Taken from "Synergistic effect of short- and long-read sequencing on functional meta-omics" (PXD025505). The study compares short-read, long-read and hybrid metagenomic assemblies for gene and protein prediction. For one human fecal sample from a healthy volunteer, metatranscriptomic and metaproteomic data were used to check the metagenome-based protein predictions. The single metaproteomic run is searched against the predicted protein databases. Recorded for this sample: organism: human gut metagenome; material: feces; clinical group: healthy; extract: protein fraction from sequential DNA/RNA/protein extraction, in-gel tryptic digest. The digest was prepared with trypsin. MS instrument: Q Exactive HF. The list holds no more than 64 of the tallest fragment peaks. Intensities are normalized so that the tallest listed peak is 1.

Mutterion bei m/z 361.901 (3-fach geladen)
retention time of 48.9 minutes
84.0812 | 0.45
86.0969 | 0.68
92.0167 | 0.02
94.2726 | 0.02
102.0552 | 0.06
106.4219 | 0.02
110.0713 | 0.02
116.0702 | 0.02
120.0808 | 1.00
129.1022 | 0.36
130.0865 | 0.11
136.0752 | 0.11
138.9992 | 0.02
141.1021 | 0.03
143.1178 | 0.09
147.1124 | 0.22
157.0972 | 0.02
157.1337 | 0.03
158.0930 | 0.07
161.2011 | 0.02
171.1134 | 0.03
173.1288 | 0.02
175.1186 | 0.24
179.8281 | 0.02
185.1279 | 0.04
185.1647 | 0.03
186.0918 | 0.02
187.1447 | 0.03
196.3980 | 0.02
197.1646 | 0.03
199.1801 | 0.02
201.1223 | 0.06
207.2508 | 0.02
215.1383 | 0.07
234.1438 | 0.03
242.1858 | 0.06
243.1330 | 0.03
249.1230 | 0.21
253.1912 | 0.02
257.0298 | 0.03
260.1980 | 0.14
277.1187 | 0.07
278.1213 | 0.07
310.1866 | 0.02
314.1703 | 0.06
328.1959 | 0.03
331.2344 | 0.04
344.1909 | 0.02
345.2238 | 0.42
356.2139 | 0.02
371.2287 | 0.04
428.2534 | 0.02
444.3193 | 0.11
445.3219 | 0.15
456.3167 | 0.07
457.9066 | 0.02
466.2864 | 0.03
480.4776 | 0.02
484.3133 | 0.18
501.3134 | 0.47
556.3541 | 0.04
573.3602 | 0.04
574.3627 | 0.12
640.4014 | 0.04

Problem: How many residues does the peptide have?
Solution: It contains 10 residues.

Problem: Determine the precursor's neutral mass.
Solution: M = (m/z − 1.00728) × 3 = 1082.681 Da.

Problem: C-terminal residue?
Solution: Arginine (R).

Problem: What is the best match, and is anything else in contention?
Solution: KLEIVGVGLR (confident, 99%)

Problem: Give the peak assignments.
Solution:
ion	m/z
y1	175.1186
y3	345.2238
y5	501.3134
b2	242.1858
b3	371.2287
b4	484.3133
b6	640.4014
y1-NH3	158.0930
y3-NH3	328.1959
b4-NH3²⁺	234.1438
a4	456.3167
immonium K-NH3	84.0812
immonium L/I	86.0969
immonium E	102.0552

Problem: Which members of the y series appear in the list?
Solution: y1, y3 and y5.